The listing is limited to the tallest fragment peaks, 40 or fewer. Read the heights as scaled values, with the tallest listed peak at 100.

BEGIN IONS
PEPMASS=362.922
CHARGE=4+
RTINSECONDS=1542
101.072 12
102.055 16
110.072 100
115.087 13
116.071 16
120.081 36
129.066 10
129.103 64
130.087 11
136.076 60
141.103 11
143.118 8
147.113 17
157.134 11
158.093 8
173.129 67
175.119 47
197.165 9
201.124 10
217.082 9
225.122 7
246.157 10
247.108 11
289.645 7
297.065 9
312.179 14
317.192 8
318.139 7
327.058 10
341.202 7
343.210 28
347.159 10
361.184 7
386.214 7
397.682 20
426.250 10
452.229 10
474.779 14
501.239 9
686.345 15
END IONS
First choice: QYYTVTDEHHR - near certain
Formula: C63H89N19O21
Monoisotopic mass: 1447.6480 Da
Bonds covered: 6 of 10
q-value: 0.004
Protein match: Cell growth-regulating nucleolar protein (LYAR, Q9NX58)
Organism: Homo sapiens
Measured neutral mass: 1447.659 Da
Fragment ions: 110.072 is immonium H, 136.076 is immonium Y, 175.119 is y1, 397.682 is y6(2+), 102.055 is immonium E, 312.179 is y2, 101.072 is a1, 347.159 is y5(2+), 158.093 is y1-NH3, 225.122 is y3(2+), 289.645 is y4(2+)

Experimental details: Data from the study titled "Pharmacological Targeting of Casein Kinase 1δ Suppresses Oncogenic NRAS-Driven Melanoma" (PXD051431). The sample material stems from Homo sapiens. Sample details: strain: SK-MEL-103; material: cells; treatment: bait: empty vector (FLAG-S); extract: tandem affinity purification (anti-FLAG then S-protein). The digestion used trypsin. Acquisition details: instrument Q Exactive, fragmentation HCD.